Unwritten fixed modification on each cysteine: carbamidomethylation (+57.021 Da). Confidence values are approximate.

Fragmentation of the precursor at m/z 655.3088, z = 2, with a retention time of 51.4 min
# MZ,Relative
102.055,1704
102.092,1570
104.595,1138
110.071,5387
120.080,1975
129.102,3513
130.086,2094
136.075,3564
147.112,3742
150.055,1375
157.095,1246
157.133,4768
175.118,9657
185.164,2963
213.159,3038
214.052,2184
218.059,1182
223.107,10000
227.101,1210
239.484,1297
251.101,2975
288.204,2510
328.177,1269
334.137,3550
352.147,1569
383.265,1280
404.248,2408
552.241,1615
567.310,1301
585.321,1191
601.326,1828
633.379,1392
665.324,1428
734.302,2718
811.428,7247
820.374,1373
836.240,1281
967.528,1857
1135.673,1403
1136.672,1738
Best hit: SYTM(ox)PFYSGIK
Confidence: 99%
Also possible: none found
Molecular formula: C61H88N12O18S
Mass error: -2.3 ppm
Backbone bonds with an ion: 6 of 10
From protein: Pyruvate:ferredoxin oxidoreductase gamma subunit (porC, A0A0K2G9G6)
Residues: 87-97
Taxon: Nitrospira moscoviensis
Observed mass: 1308.603 Da
Fragment ions: y1 (147.112); y4 (404.248); y5 (567.310); y7 (811.428); b2 (251.101); b3 (352.147); y1-H2O (129.102); y1-NH3 (130.086); b3-H2O (334.137); a2 (223.107); internal PFYSG (552.241); internal PFYSGI (665.324); imm. F (120.080); imm. Y (136.075)

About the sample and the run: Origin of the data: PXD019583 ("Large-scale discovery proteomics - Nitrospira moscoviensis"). Species of origin: Nitrospira moscoviensis. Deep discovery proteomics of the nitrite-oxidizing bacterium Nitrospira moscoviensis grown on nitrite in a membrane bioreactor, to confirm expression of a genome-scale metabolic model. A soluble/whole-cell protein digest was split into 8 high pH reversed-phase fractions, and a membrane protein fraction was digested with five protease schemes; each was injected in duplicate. Recorded for this sample: run type: fraction series; strain: M-1; genome: NZ_CP011801.1; material: cells; medium: NOB mineral salts medium with nitrite; setting: membrane bioreactor, steady state; extract: soluble protein fraction, high pH reversed-phase fractionated; fraction: high pH fraction 8. The digesting enzyme was trypsin. Acquisition instrument: Q Exactive.